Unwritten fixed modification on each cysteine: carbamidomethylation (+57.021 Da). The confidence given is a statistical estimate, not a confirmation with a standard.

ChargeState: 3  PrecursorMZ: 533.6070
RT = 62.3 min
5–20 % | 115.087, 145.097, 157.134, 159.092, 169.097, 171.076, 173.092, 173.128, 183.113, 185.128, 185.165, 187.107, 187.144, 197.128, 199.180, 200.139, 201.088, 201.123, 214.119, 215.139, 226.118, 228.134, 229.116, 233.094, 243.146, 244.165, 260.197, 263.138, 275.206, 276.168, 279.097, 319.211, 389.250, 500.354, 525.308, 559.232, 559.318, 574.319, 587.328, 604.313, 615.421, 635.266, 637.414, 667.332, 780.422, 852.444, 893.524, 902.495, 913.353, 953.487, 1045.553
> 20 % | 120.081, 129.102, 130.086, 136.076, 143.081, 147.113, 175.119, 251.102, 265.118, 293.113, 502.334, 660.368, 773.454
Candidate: DYFKEDDALLNKK
Conf.: 0.99
Competing matches: none
Modifications: none
Elemental formula: C72H111N17O24
Observed mass: 1597.799 Da
Annotated peaks: 147.113 y1 | 275.206 y2 | 389.250 y3 | 502.334 y4 | 615.421 y5 | 1045.553 y9 | 587.328 y10++ | 279.097 b2 | 913.353 b7 | 129.102 y1-H2O | 130.086 y1-NH3 | 251.102 a2 | 120.081 imm F | 136.076 imm Y

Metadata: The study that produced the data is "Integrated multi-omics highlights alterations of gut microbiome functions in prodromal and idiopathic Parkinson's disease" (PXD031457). Sample conditions: organism: human gut metagenome; material: feces. Enzyme used for proteolysis: trypsin. MS used: Q Exactive HF.